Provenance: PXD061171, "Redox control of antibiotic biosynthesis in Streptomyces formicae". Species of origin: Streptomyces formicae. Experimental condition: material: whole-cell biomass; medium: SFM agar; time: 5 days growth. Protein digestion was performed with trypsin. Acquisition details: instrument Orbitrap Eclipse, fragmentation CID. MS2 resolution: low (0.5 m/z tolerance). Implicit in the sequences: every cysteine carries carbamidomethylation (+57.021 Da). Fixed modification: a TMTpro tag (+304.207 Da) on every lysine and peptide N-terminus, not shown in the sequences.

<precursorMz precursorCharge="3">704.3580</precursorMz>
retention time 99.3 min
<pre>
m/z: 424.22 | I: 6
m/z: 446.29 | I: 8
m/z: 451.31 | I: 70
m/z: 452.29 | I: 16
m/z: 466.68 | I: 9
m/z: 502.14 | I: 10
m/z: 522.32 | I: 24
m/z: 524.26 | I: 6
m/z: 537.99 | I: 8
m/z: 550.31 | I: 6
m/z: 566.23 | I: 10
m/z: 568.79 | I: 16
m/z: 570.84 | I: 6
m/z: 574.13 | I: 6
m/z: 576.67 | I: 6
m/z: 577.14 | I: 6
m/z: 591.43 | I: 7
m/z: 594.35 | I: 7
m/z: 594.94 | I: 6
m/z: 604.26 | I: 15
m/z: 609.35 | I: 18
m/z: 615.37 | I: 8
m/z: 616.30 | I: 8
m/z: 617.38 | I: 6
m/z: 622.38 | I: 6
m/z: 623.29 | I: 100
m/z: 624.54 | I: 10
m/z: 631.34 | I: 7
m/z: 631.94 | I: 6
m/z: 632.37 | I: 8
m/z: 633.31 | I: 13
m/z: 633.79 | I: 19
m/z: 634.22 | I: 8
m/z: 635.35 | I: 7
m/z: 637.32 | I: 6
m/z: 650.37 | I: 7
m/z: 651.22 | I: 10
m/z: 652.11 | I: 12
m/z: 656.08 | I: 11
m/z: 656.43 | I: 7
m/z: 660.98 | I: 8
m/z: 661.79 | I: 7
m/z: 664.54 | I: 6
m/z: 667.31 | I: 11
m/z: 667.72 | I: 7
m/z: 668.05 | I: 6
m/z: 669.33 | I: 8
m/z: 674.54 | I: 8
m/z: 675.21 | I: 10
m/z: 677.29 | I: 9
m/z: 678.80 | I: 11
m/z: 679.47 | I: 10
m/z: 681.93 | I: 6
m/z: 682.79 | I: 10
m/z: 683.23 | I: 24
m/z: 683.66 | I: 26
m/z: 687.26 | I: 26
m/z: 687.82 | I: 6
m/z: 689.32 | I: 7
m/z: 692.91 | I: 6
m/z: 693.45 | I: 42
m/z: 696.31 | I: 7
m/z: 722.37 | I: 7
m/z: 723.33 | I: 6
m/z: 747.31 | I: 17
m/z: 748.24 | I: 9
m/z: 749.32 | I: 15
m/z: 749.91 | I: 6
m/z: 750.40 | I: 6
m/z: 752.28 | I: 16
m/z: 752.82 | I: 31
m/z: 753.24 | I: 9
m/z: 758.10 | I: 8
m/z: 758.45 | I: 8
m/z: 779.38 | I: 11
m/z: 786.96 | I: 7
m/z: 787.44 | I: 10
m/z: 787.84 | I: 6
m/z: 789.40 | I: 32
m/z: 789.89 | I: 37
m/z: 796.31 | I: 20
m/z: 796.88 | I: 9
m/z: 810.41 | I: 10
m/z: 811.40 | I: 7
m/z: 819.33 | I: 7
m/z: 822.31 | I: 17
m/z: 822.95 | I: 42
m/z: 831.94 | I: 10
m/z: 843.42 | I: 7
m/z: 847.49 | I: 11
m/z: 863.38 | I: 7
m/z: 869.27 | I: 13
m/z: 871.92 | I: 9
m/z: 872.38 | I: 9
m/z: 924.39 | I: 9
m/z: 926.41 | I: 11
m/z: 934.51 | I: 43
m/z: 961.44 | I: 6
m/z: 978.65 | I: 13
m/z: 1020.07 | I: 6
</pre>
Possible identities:
1. FGDWLNNNVDWALSR, probable
Theoretical neutral mass: 2110.0557 Da | Precursor mass error: -1.7 ppm | Cleavages seen: 7 of 14 | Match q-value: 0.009 | Species: Streptomyces formicae | Precursor neutral mass: 2110.052 Da
Peak labels:
mz,ion
446.29,y4
537.99,y9(2+)
615.37,y5-17
632.37,y5
633.31,b8(2+)
682.79,b9(2+)
747.31,y6
748.24,y6 13C
810.41,b4
869.27,b12(2+)